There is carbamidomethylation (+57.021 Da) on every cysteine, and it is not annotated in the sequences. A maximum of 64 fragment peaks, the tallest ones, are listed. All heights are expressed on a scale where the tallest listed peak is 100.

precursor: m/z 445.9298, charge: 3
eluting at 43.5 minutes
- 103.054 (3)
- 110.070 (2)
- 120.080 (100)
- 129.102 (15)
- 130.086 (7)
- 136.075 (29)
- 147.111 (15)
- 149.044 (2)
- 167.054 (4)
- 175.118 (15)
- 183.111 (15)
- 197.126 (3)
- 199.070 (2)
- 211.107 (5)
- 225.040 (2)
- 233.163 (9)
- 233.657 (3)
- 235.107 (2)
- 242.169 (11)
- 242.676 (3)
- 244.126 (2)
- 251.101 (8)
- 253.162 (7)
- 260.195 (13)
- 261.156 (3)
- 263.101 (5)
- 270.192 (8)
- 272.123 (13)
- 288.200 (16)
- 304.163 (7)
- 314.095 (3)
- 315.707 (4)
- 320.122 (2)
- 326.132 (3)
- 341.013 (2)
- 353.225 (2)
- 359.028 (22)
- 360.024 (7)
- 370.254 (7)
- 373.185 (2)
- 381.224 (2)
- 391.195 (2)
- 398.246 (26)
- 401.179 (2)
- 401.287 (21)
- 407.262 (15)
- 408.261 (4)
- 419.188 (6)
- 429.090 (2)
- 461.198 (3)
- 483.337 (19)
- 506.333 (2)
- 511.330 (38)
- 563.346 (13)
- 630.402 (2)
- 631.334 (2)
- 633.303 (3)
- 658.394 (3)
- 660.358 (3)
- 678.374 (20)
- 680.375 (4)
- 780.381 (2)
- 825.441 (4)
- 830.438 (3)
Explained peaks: {"immonium F": 120.080, "b4": 511.330, "b3": 398.246, "y6": 678.374, "a4": 483.337, "y1": 147.111, "y1-H2O": 129.102, "y3": 407.262, "y5": 563.346, "y2": 260.195, "internal N(deam)GV": 272.123, "internal IF-CO": 233.163, "b2": 270.192, "y1-NH3": 130.086, "b2-NH3": 253.162, "a3": 370.254, "internal GVF": 304.163, "internal FN(deam)GV": 419.188, "internal FN(deam)": 263.101, "y7": 825.441, "internal IF": 261.156, "b7": 830.438, "b5": 658.394, "y4": 506.333, "a5": 630.402, "b3-NH3": 381.224, "internal FN(deam)G": 320.122}
Ranking:
* LRQIFN(deam)GVFLK [99%]
Mods: deamidation on N6 | Chemical formula: C64H102N16O15 | Calculated mass: 1334.7711 Da | Cleavages seen: 9 of 10 | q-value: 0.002 | Order not shown by the fragments: L1-R2

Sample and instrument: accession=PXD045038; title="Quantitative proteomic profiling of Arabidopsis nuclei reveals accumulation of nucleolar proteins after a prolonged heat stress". The sample derives from Arabidopsis thaliana. Percoll-gradient nuclei isolation from seedlings; nuclear proteins stacked in SDS-PAGE gel, in-gel trypsin digestion; nanoAcquity nanoLC coupled to Q Exactive Plus, data-dependent acquisition, label-free XIC quantification (Proline). Sample conditions: strain: Col-0; material: seedling nuclei; time: 15-day-old seedlings; medium: MS medium with 1% sucrose; extract: nuclear protein extract. Cleaved with trypsin. Instrument of acquisition: Q Exactive Plus.